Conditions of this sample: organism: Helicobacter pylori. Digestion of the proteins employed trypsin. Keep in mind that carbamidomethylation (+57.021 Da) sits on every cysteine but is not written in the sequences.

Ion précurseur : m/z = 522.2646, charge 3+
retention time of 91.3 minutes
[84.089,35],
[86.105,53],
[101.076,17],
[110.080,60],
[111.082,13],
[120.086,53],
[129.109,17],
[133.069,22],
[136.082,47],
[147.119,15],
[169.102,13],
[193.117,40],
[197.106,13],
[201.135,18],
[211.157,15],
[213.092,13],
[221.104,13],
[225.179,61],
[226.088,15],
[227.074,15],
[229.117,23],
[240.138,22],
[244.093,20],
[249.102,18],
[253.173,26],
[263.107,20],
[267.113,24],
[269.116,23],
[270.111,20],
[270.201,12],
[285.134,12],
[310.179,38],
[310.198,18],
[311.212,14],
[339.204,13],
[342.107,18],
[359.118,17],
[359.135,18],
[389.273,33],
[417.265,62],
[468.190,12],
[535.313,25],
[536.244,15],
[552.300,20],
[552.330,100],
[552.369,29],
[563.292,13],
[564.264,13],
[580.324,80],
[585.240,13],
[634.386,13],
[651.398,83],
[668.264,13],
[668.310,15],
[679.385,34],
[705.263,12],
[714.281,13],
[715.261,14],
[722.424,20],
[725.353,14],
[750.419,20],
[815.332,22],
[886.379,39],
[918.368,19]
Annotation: 552.330 [a(4)], 651.398 [a(5)], 580.324 [b(4)], 417.265 [b(3)], 886.379 [y(7)], 310.179 [y(2)], 679.385 [b(5)], 389.273 [a(3)], 253.173 [b(2)-NH3], 815.332 [y(6)], 722.424 [a(6)], 750.419 [b(6)], 129.109 [a(1)], 359.118 [int DQD], 668.310 [y(5)], 536.244 [y(4)-NH3], 563.292 [b(4)-NH3], 270.201 [b(2)]
Likeliest peptide: RLFYVAFDQDYK
Estimated probability: 99%
Modified residues: none
Cleavages seen: 7 of 11